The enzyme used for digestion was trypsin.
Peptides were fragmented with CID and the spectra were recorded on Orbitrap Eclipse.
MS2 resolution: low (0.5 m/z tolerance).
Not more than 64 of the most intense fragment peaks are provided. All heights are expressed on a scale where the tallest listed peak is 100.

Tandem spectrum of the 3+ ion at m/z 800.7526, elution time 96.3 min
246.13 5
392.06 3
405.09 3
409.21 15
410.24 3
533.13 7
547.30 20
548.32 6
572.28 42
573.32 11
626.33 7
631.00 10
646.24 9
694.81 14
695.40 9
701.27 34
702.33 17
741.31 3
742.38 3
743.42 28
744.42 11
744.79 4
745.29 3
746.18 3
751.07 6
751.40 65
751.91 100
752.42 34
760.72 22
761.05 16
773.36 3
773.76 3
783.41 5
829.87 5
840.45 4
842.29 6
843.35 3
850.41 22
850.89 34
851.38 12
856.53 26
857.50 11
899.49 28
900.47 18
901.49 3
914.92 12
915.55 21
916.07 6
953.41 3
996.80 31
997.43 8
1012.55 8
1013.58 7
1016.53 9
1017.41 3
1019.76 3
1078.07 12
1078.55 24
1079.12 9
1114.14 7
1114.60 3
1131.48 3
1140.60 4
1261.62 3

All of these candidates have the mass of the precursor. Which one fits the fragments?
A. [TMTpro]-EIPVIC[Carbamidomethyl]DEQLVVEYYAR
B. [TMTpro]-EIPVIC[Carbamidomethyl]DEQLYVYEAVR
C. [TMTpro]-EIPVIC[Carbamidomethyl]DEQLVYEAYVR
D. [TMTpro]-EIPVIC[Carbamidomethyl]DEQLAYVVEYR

Choice A, [TMTpro]-EIPVIC[Carbamidomethyl]DEQLVVEYYAR. Matched fragment ions of the b and y series: 13 for A, 9 for B, 9 for C and 9 for D.

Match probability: 99%
Peak assignments:
246.13: y2
409.21: y3
410.24: y3 13C
547.30: b2
548.32: b2 13C
572.28: y4
573.32: y4 13C
631.00: b8++
694.81: b9++
701.27: y5
702.33: y5 13C
742.38: b10-H2O++
743.42: b4
744.42: b4 13C
751.40: b10++
783.41: y6-NH3
829.87: y13++
850.89: b12++
856.53: b5
857.50: b5 13C
899.49: y7
900.47: y7 13C
914.92: b13++
996.80: b14++
1012.55: y8
1016.53: b6
1017.41: b6 13C
1078.07: b15++
1131.48: b7
1140.60: y9